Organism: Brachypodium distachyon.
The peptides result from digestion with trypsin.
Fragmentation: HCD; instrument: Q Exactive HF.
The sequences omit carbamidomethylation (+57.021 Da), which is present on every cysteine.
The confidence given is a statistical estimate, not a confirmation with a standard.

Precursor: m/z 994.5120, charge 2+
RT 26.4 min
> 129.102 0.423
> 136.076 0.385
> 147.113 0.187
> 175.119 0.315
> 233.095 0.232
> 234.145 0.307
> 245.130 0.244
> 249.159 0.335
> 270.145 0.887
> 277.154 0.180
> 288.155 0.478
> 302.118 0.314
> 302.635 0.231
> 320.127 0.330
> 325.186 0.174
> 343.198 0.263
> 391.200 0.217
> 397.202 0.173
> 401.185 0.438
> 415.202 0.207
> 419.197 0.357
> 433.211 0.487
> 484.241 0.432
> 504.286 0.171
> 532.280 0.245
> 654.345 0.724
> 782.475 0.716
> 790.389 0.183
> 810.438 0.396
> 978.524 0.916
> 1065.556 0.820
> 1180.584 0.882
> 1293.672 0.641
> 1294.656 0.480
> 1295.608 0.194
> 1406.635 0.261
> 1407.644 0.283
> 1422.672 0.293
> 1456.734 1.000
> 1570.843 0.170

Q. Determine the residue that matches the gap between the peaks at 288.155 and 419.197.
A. It works out to 131.042, which fits methionine (M) (residue mass 131.040).

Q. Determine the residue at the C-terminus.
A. Lysine, i.e. K.

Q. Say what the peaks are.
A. 147.113 = y1, 234.145 = y2, 484.241 = y4, 654.345 = y6, 810.438 = y8, 978.524 = y10, 1065.556 = y11, 1180.584 = y12, 1293.672 = y13, 1456.734 = y14, 288.155 = b3, 419.197 = b4, 532.280 = b5, 129.102 = y1-H2O, 270.145 = b3-H2O, 401.185 = b4-H2O, 391.200 = a4, 504.286 = a5, 233.095 = TM internal, 245.130 = MI internal, 249.159 = IY-CO internal, 277.154 = IY internal, 302.118 = STM-H2O internal, 320.127 = STM internal, 325.186 = PAGV internal, 433.211 = STMI internal, 136.076 = imm. Y

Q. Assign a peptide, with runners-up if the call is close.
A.
1) VSTMIYLDSPAGVGLSYSK (almost certain, 99%)

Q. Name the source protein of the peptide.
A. Carboxypeptidase (LOC100843718, I1ITB7), residues 124 to 142.

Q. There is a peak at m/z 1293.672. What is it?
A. It is y13 at m/z 1293.672: the last 13 residues (LDSPAGVGLSYSK), charge 1+.